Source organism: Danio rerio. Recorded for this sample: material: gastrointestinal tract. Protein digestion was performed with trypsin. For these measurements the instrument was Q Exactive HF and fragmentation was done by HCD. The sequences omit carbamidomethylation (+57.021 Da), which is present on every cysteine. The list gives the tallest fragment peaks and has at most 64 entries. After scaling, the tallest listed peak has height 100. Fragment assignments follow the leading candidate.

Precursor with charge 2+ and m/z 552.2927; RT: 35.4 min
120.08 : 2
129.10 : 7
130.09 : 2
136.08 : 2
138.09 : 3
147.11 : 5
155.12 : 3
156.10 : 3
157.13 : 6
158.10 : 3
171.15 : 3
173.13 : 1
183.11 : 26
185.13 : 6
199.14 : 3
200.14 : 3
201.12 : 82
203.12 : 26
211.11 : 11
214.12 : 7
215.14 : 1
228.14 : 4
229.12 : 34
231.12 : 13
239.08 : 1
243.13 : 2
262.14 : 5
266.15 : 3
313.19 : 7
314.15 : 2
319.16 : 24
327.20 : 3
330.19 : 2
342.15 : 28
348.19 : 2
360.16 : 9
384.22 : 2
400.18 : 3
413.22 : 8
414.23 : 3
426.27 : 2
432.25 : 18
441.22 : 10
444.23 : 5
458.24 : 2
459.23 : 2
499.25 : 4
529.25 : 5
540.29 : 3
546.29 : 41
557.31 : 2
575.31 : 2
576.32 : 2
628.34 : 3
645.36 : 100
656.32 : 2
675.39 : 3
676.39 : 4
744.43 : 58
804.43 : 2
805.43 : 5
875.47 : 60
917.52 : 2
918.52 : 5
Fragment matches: y1 at 147.11, y2 at 262.14, y3 at 319.16, y4 at 432.25, y5 at 546.29, y6 at 645.36, y7 at 744.43, y8 at 875.47, b2 at 229.12, b3 at 360.16, b4 at 459.23, y1-H2O at 129.10, y1-NH3 at 130.09, y4-H2O at 414.23, y6-NH3 at 628.34, b2-H2O at 211.11, b3-H2O at 342.15, b4-H2O at 441.22, b5-H2O at 540.29, a2 at 201.12, VV-CO internal at 171.15, VV internal at 199.14, NI-CO internal at 200.14, VM-CO internal at 203.12, VN internal at 214.12, NI internal at 228.14, VM internal at 231.12, VVN internal at 313.19, VNI internal at 327.20, VMV internal at 330.19, VNIG internal at 384.22, NIGD internal at 400.18, VVNI internal at 426.27, MVVN internal at 444.23
Assignment: EVMVVNIGDK (high, 99%)
Mods: none | Formula: C47H82N12O16S | Calculated mass: 1102.5692 Da | Precursor error: +1.4 ppm | Bond coverage: 8 of 9 | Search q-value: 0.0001 | Source protein: ATP synthase subunit gamma (atp5f1c, A0A8M1P526) | Location: 122-131 | Protein's organism: Danio rerio | Measured neutral mass: 1102.571 Da | Residues the ladder does not order: E1-V2